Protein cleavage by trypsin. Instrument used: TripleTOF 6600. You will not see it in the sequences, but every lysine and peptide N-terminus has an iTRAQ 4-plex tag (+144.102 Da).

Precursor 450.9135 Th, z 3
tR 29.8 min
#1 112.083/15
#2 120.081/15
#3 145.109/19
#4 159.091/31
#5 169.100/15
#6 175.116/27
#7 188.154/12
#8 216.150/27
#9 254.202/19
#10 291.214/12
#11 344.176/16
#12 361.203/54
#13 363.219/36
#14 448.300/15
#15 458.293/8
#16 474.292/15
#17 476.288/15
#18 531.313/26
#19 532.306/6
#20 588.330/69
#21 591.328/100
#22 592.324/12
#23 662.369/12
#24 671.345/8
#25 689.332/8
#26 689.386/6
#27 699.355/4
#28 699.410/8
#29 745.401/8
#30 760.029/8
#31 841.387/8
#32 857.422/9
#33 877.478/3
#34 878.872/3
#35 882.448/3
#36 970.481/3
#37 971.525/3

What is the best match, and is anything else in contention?
AFLDATGGLWR, very strong, 99%

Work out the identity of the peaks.
b4: 591.328
y5: 588.330
y2: 361.203
b2: 363.219
immonium W: 159.091
b1: 216.150
y1: 175.116
y4: 531.313
intact tag: 145.109
y2-NH3: 344.176
a3: 448.300
immonium F: 120.081
y3: 474.292
b3: 476.288
a1: 188.154
b4+i: 592.324
b5: 662.369
y8-H2O: 857.422
b3-H2O: 458.293
y6-H2O: 671.345
b6-H2O: 745.401
y6: 689.386
y9-NH3: 971.525
b8: 877.478